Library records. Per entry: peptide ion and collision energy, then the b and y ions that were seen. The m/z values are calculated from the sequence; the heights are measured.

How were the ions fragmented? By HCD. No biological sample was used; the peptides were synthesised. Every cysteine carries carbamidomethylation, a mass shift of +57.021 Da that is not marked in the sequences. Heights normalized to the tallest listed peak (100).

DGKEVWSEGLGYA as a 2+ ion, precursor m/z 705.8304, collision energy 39
1) mz 430.1932 intens 100 (b4)
2) mz 253.1183 intens 85 (y2)
3) mz 529.2617 intens 82 (b5)
4) mz 301.1506 intens 42 (b3)
5) mz 715.3409 intens 24 (b6)
6) mz 802.3730 intens 19 (b7)
7) mz 988.4371 intens 19 (b9)
8) mz 358.1741 intens 16 (b6++)
9) mz 310.1397 intens 14 (y3)
10) mz 1158.5426 intens 7 (b11)
11) mz 494.7222 intens 6 (b9++)

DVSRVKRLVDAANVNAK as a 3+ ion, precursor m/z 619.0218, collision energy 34
1) mz 147.1128 intens 100 (y1)
2) mz 712.9020 intens 86 (b13++)
3) mz 819.4577 intens 52 (b15++)
4) mz 584.8435 intens 49 (b10++)
5) mz 762.4363 intens 33 (b14++)
6) mz 218.1499 intens 28 (y2)
7) mz 655.8806 intens 19 (b12++)
8) mz 216.1343 intens 12 (y4++)
9) mz 854.9763 intens 11 (b16++)
10) mz 527.3300 intens 8 (b9++)
11) mz 332.1928 intens 8 (y3)
12) mz 687.3784 intens 6 (y7)
13) mz 215.1026 intens 4 (b2)

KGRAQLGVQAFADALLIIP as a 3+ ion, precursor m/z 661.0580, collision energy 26
1) mz 820.4676 intens 100 (b16++)
2) mz 877.0096 intens 82 (b17++)
3) mz 763.9255 intens 56 (b15++)
4) mz 116.0706 intens 29 (y1)
5) mz 933.5516 intens 24 (b18++)
6) mz 707.3835 intens 15 (b14++)
7) mz 229.1547 intens 11 (y2)
8) mz 671.8649 intens 4 (b13++)
9) mz 810.4944 intens 1 (b8)
10) mz 938.5530 intens 1 (b9)
11) mz 614.3515 intens 1 (b12++)

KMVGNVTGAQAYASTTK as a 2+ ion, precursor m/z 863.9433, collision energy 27
1) mz 1098.5426 intens 100 (y11)
2) mz 1368.6754 intens 56 (y14)
3) mz 997.4949 intens 56 (y10)
4) mz 1467.7438 intens 38 (y15)
5) mz 629.3439 intens 32 (b6)
6) mz 507.2773 intens 30 (y5)
7) mz 436.2402 intens 30 (y4)
8) mz 359.2112 intens 26 (b3)
9) mz 1197.6110 intens 26 (y12)
10) mz 741.3777 intens 19 (y7)
11) mz 670.3406 intens 18 (y6)
12) mz 869.4363 intens 17 (y8)
13) mz 1057.5459 intens 17 (b11)
14) mz 349.2082 intens 17 (y3)
15) mz 730.3916 intens 16 (b7)
16) mz 1598.7843 intens 16 (y16)
17) mz 1291.6464 intens 16 (b13)
18) mz 940.4734 intens 15 (y9)
19) mz 248.1605 intens 14 (y2)
20) mz 1220.6093 intens 14 (b12)
21) mz 1311.6539 intens 11 (y13)
22) mz 260.1427 intens 11 (b2)
23) mz 147.1128 intens 10 (y1)
24) mz 416.2326 intens 9 (b4)
25) mz 1378.6783 intens 9 (b14)
26) mz 529.2766 intens 9 (b11++)
27) mz 986.5088 intens 8 (b10)
28) mz 734.3755 intens 8 (y15++)
29) mz 799.8958 intens 8 (y16++)
30) mz 858.4502 intens 7 (b9)
31) mz 530.2755 intens 7 (b5)
32) mz 1479.7261 intens 6 (b15)
33) mz 1580.7737 intens 6 (b16)
34) mz 610.8082 intens 5 (b12++)
35) mz 493.7580 intens 5 (b10++)
36) mz 787.4131 intens 4 (b8)

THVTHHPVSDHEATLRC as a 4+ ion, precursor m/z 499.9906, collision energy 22
1) mz 586.9495 intens 100 (y15+++)
2) mz 642.8037 intens 95 (y11++)
3) mz 357.1775 intens 75 (b6++)
4) mz 459.8813 intens 73 (b12+++)
5) mz 428.8716 intens 57 (y11+++)
6) mz 483.5604 intens 46 (b13+++)
7) mz 474.5579 intens 41 (y12+++)
8) mz 620.3185 intens 36 (y5)
9) mz 239.1139 intens 36 (b2)
10) mz 549.2814 intens 30 (y4)
11) mz 416.8671 intens 25 (b11+++)
12) mz 576.2889 intens 22 (b5)
13) mz 553.9267 intens 21 (y14+++)
14) mz 624.7971 intens 20 (b11++)
15) mz 556.2676 intens 15 (b10++)
16) mz 443.7136 intens 13 (y7++)
17) mz 713.3478 intens 12 (b6)
18) mz 749.3610 intens 9 (y6)
19) mz 448.2337 intens 9 (y3)
20) mz 338.1823 intens 9 (b3)
21) mz 517.2429 intens 7 (b14+++)
22) mz 375.1842 intens 6 (y6++)
23) mz 544.7431 intens 6 (y9++)
24) mz 520.2441 intens 6 (y13+++)
25) mz 335.1496 intens 5 (y2)
26) mz 606.9713 intens 4 (b16+++)
27) mz 179.0485 intens 4 (y1)
28) mz 594.2773 intens 4 (y10++)
29) mz 711.3331 intens 4 (y12++)
30) mz 632.6358 intens 3 (y16+++)
31) mz 455.2381 intens 2 (b8++)
32) mz 275.1443 intens 1 (y4++)
33) mz 439.2299 intens 1 (b4)

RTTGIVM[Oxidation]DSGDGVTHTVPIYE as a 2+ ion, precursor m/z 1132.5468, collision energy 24
1) mz 872.4202 intens 100 (b17++)
2) mz 521.2606 intens 82 (y4)
3) mz 977.4720 intens 44 (b9)
4) mz 977.4886 intens 44 (b19++)
5) mz 1059.0203 intens 42 (b20++)
6) mz 822.8859 intens 25 (b16++)
7) mz 1743.8330 intens 24 (b17)
8) mz 1149.5205 intens 21 (b11)
9) mz 890.4400 intens 17 (b8)
10) mz 1115.5731 intens 13 (y10)
11) mz 858.4356 intens 13 (y7)
12) mz 311.1237 intens 10 (y2)
13) mz 620.3290 intens 9 (y5)
14) mz 1374.6536 intens 9 (y13)
15) mz 772.3621 intens 7 (b15++)
16) mz 959.4833 intens 6 (y8)
17) mz 1305.6104 intens 5 (b13)
18) mz 920.9465 intens 5 (b18++)
19) mz 1543.7169 intens 4 (b15)
20) mz 1406.6581 intens 3 (b14)
21) mz 1644.7646 intens 3 (b16)
22) mz 529.3093 intens 3 (b5)
23) mz 628.3777 intens 2 (b6)
24) mz 775.4131 intens 2 (b7)
25) mz 721.3767 intens 2 (y6)

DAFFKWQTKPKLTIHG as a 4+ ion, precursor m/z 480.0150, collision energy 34
1) mz 213.0982 intens 100 (y2)
2) mz 577.6629 intens 99 (y14+++)
3) mz 528.6401 intens 90 (y13+++)
4) mz 654.8748 intens 82 (y11++)
5) mz 187.0713 intens 71 (b2)
6) mz 479.6173 intens 49 (y12+++)
7) mz 765.4617 intens 43 (y7)
8) mz 718.9222 intens 42 (y12++)
9) mz 383.2345 intens 38 (y7++)
10) mz 540.3140 intens 16 (y5)
11) mz 427.2299 intens 14 (y4)
12) mz 561.8351 intens 14 (y10++)
13) mz 497.8058 intens 12 (y9++)
14) mz 326.1823 intens 11 (y3)
15) mz 792.4565 intens 10 (y13++)
16) mz 334.1397 intens 7 (b3)
17) mz 668.4090 intens 7 (y6)
18) mz 601.3419 intens 6 (y15+++)
19) mz 994.6044 intens 6 (y9)
20) mz 447.2820 intens 5 (y8++)
21) mz 893.5567 intens 5 (y8)
22) mz 436.9189 intens 3 (y11+++)
23) mz 270.6606 intens 2 (y5++)
24) mz 214.1186 intens 1 (y4++)

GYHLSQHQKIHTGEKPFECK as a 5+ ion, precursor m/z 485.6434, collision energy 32
1) mz 680.3073 intens 100 (y5)
2) mz 340.6573 intens 91 (y5++)
3) mz 307.1435 intens 82 (y2)
4) mz 358.1510 intens 75 (b3)
5) mz 548.2606 intens 55 (y9++)
6) mz 583.2545 intens 52 (y4)
7) mz 580.2946 intens 40 (y14+++)
8) mz 497.7368 intens 33 (y8++)
9) mz 471.2350 intens 33 (b4)
10) mz 147.1128 intens 29 (y1)
11) mz 436.1860 intens 27 (y3)
12) mz 651.9915 intens 22 (y16+++)
13) mz 616.7900 intens 20 (y10++)
14) mz 540.2727 intens 16 (b9++)
15) mz 443.8985 intens 16 (b11+++)
16) mz 558.2671 intens 16 (b5)
17) mz 476.2252 intens 14 (b8++)
18) mz 411.5291 intens 14 (y10+++)
19) mz 686.3256 intens 14 (b6)
20) mz 808.4022 intens 13 (y6)
21) mz 221.0921 intens 13 (b2)
22) mz 412.1959 intens 12 (b7++)
23) mz 582.3008 intens 11 (b15+++)
24) mz 404.7047 intens 11 (y6++)
25) mz 491.9221 intens 10 (y12+++)
26) mz 737.3796 intens 9 (y12++)
27) mz 539.6025 intens 9 (b14+++)
28) mz 665.3442 intens 9 (b11++)
29) mz 689.6862 intens 8 (y17+++)
30) mz 994.4662 intens 8 (y8)
31) mz 801.4089 intens 7 (y13++)
32) mz 534.6083 intens 7 (y13+++)
33) mz 279.6372 intens 5 (b5++)
34) mz 449.2238 intens 5 (y11+++)
35) mz 1095.5139 intens 5 (y9)
36) mz 365.8428 intens 4 (y9+++)

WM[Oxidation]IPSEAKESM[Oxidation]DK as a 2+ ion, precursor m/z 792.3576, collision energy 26
1) mz 1137.5093 intens 100 (y10)
2) mz 334.1220 intens 96 (b2)
3) mz 447.2061 intens 50 (b3)
4) mz 1250.5933 intens 20 (y11)
5) mz 625.8003 intens 16 (y11++)
6) mz 569.2582 intens 11 (y10++)
7) mz 699.3180 intens 7 (y12++)
8) mz 824.3818 intens 7 (y7)
9) mz 496.2072 intens 6 (y4)
10) mz 1040.4564 intens 5 (y9)
11) mz 625.2498 intens 3 (y5)
12) mz 147.1128 intens 3 (y1)
13) mz 753.3447 intens 3 (y6)